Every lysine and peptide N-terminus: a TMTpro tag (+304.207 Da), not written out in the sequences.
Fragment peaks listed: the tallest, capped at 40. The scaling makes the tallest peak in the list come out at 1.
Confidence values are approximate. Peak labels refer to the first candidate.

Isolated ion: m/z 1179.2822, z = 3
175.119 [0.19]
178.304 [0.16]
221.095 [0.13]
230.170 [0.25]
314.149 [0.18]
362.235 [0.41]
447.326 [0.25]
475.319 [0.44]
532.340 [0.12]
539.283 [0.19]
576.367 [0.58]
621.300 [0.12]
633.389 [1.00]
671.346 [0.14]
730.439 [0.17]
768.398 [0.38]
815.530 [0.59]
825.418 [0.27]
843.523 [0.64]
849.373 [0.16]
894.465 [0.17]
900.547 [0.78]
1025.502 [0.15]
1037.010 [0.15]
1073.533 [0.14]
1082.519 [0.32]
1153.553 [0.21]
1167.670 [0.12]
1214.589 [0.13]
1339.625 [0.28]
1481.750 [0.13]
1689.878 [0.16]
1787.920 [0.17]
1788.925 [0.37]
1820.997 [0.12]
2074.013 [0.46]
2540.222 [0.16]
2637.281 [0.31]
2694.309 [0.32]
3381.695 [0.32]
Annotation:
| m/z | ion |
|---|---|
| 175.119 | y1 |
| 671.346 | y7 |
| 768.398 | y8 |
| 825.418 | y9 |
| 1025.502 | y11 |
| 1082.519 | y12 |
| 1153.553 | y13 |
| 1339.625 | y15 |
| 362.235 | b1 |
| 475.319 | b2 |
| 576.367 | b3 |
| 633.389 | b4 |
| 730.439 | b5 |
| 843.523 | b6 |
| 900.547 | b7 |
| 1167.670 | b10 |
| 447.326 | a2 |
| 815.530 | a6 |
Putative peptide: GLTGPIGPP(ox)GP(ox)AGAP(ox)GDKGEAGP(ox)SGPP(ox)GPTGAR
Chance of being right: 0.65

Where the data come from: The sample was prepared from Mus musculus. Sample details: strain: C57BL/6J; genotype: wild type; mixed in run: ages 6, 15, 24 and 30 months. enzyme=trypsin. Instrument | Orbitrap Fusion Lumos.